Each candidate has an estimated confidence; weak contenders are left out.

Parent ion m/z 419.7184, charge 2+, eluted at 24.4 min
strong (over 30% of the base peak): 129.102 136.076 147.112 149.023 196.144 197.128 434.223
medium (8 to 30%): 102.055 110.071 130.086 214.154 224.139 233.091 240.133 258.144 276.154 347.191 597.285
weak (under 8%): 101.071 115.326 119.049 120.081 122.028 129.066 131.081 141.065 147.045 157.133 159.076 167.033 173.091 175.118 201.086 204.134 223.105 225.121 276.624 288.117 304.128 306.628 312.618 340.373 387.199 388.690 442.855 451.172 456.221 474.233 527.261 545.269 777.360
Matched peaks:
147.112 y1 +K
276.154 y2 +E
347.191 y3 +A
434.223 y4 +S
597.285 y5 +Y
129.102 y1-H2O
130.086 y1-NH3
258.144 y2-H2O
224.139 b2-H2O
225.121 b2-NH3
387.199 b3-H2O
474.233 b4-H2O
545.269 b5-H2O
101.071 a1
214.154 a2
131.081 internal SA-CO
141.065 internal SA-H2O
159.076 internal SA
173.091 internal AE-CO
201.086 internal AE
288.117 internal SAE
102.055 immonium E
136.076 immonium Y
Possible peptides:
- QLYSAEK | high, 99%
PTMs: none
Elemental formula: C37H59N9O13
Monoisotopic mass: 837.4232 Da
Explained intensity: 59%
Cleavages seen: 5 of 6
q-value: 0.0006
Source protein: Aldehyde oxidase/xanthine dehydrogenase a/b hammerhead domain-containing protein (HMPREF9195_01260, A0AA87TGM8)
Protein positions: 335-341
Residues whose order the peaks leave open: Q1-L2

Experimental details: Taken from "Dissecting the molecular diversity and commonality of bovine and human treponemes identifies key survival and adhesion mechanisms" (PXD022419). The sample: material: cell pellet. Proteins were cut into peptides with trypsin. These spectra were measured on Q Exactive.